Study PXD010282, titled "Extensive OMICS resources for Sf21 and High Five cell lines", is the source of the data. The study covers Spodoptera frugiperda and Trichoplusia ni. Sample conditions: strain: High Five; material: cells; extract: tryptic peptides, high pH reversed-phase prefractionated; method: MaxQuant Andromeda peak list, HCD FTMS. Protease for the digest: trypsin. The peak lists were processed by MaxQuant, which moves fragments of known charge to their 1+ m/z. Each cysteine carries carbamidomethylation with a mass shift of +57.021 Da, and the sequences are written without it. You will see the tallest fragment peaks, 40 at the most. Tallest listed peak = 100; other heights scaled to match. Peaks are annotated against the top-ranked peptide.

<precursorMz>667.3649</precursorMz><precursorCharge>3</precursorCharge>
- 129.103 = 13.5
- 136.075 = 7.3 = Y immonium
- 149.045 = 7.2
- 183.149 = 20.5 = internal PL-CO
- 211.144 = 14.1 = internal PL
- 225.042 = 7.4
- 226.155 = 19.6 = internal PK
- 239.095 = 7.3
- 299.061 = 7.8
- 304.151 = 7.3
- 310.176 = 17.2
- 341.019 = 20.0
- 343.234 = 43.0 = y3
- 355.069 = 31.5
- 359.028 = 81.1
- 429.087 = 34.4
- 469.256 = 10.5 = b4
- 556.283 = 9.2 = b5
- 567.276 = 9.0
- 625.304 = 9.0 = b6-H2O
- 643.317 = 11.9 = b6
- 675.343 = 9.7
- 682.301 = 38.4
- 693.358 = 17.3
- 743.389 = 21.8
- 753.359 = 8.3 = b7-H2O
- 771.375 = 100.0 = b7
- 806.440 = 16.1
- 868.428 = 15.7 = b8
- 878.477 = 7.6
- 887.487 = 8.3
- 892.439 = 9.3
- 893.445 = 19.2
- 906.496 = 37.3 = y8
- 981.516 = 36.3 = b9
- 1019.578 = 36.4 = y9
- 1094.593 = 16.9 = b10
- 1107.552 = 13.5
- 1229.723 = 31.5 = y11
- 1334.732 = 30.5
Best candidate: RSPQSSQPLIYTEGLPKV
Conf.: strong
Mass error: -0.5 ppm
Intensity explained: 50%
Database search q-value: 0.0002
Measured neutral mass: 1999.073 Da